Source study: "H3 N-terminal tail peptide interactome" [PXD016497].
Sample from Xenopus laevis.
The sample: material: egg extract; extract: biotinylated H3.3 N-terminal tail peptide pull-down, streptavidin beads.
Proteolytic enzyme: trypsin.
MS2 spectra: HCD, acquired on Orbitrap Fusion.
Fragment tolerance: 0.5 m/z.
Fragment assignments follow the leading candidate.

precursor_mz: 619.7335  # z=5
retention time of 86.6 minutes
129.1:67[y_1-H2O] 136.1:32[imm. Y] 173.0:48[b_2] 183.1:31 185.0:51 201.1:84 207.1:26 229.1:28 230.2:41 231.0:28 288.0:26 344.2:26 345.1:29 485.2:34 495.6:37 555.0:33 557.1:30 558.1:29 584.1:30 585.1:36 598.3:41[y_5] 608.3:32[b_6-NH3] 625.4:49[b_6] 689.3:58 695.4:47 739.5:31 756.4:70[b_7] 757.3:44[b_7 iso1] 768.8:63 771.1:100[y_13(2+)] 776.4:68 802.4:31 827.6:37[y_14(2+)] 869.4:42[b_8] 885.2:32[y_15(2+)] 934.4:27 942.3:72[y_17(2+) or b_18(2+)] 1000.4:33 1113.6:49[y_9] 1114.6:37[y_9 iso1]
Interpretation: DGKPLNMILDDGGDLTNLVHSKYPQLLK (probable)
Modifications: none
Molecular formula: C137H224N36O43S
Theoretical neutral mass: 3093.6169 Da
Error: +4.6 ppm
Intensity explained: 44%
Bonds covered: 9 of 27
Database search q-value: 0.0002
Source protein: Adenosylhomocysteinase A (ahcy-a, P51893)
Protein's organism: Xenopus laevis
Residues whose order the peaks leave open: D1-G2, K3-N6, L9-G13, T16-V19, H20-Y23, P24-K28